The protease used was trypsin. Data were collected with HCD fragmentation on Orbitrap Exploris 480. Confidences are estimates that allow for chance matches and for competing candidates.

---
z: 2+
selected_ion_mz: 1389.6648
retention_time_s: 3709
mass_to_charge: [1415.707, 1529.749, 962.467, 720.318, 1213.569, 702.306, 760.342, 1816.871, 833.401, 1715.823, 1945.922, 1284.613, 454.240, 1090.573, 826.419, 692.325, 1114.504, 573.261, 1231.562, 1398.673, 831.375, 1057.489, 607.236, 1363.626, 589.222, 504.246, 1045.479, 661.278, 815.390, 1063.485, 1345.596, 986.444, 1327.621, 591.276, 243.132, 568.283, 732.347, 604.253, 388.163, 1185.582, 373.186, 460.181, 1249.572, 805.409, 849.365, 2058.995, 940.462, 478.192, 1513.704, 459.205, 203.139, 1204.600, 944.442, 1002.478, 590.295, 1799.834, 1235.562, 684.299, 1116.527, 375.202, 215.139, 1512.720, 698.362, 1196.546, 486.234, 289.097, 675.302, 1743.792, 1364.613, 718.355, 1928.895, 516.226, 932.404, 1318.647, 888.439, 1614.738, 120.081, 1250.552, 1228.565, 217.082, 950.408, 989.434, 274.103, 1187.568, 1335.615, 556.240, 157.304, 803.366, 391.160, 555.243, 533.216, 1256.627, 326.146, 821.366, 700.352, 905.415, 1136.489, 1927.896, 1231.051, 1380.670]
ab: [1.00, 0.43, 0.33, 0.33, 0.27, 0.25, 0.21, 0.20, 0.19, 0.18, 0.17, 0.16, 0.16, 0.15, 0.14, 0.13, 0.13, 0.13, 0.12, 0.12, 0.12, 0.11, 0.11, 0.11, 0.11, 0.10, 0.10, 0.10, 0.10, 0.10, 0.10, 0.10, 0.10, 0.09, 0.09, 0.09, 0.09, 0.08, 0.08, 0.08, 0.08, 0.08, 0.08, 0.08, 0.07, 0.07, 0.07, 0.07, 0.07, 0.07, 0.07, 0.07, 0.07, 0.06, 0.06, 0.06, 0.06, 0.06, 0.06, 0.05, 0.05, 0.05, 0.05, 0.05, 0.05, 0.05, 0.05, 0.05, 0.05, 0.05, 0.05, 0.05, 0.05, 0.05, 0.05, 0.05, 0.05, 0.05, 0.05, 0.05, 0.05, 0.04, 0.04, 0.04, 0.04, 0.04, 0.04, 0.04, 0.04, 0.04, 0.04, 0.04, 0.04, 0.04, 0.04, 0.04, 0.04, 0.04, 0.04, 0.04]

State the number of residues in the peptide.
25 residues.

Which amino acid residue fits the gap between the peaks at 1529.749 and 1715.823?
The gap equals 186.074 and corresponds to tryptophan (W), which has a residue mass of 186.079.

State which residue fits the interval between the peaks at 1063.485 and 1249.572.
The observed gap, 186.087, agrees with the residue mass of tryptophan (W), 186.079.

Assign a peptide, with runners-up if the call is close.
IESEGGFIETWNPNNKPFQC(+57.02)AGVAL [99%]

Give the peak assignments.
203.14 -> y2, 590.30 -> y6, 718.36 -> y7, 962.47 -> y9, 1090.57 -> y10, 1204.60 -> y11, 1318.65 -> y12, 1415.71 -> y13, 1529.75 -> y14, 1715.82 -> y15, 1945.92 -> y17, 2059.00 -> y18, 243.13 -> b2, 459.21 -> b4, 516.23 -> b5, 573.26 -> b6, 720.32 -> b7, 833.40 -> b8, 1063.49 -> b10, 1249.57 -> b11, 1363.63 -> b12, 1816.87 -> b16, 1187.57 -> y11-NH3, 1398.67 -> y13-NH3, 1512.72 -> y14-NH3, 1927.90 -> y17-H2O, 1928.90 -> y17-NH3, 555.24 -> b6-H2O, 702.31 -> b7-H2O, 815.39 -> b8-H2O, 944.44 -> b9-H2O, 1045.48 -> b10-H2O, 1231.56 -> b11-H2O, 1345.60 -> b12-H2O, 1799.83 -> b16-NH3, 215.14 -> a2, 692.33 -> a7, 805.41 -> a8, 1335.62 -> a12, 1380.67 -> parent-H2O²⁺, 217.08 -> ES internal, 274.10 -> SEG internal, 289.10 -> QC(+57.02) internal, 326.15 -> NPN internal, 373.19 -> PFQ internal, 375.20 -> GGFI internal, 388.16 -> C(+57.02)AGV internal, 391.16 -> EGGF internal, 454.24 -> PNNK internal, 533.22 -> PFQC(+57.02) internal, 604.25 -> PFQC(+57.02)A internal, 661.28 -> PFQC(+57.02)AG internal, 698.36 -> PNNKPF internal, 120.08 -> imm(F)

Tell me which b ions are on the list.
b2, b4, b5, b6, b7, b8, b10, b11, b12 and b16.